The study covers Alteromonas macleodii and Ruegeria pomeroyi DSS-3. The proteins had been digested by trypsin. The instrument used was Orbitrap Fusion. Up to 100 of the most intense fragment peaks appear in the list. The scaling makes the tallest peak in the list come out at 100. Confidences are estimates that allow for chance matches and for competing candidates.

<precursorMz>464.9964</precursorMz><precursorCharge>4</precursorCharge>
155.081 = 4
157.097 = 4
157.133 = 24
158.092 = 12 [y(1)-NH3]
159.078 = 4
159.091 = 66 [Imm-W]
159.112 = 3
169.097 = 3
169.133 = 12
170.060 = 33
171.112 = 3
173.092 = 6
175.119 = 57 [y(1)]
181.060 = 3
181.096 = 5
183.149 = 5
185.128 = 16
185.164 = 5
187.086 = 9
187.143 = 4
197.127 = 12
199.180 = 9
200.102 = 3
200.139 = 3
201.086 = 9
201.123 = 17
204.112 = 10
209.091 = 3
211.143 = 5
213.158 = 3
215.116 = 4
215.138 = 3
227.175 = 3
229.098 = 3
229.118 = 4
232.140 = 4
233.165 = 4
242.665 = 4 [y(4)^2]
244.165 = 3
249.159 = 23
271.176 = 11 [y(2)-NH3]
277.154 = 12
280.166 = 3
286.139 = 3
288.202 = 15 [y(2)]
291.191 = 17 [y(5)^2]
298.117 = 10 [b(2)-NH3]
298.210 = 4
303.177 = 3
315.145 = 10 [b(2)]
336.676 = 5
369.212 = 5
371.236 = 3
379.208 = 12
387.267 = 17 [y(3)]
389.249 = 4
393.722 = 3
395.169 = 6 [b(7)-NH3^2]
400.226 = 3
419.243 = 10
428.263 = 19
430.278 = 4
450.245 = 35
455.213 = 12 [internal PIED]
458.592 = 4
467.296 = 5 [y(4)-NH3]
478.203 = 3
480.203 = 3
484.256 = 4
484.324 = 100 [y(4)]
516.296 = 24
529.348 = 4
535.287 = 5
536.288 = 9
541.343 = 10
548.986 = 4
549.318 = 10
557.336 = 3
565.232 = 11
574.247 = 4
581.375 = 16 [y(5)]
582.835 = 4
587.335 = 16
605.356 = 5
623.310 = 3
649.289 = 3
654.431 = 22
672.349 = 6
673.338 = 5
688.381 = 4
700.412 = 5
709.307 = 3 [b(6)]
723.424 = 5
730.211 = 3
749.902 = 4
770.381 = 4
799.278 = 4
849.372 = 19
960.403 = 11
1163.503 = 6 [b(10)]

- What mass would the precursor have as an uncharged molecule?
  In daltons, 1855.956, from (m/z − 1.00728) × 4.

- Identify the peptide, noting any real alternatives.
  WQAEGHPIEDLPPVIR, 0.99
Looks chimeric with: QPVLDHLAPMLR (3+), giving y(3) 419.243, y(4) 516.296, y(5) 587.335, y(6) 700.412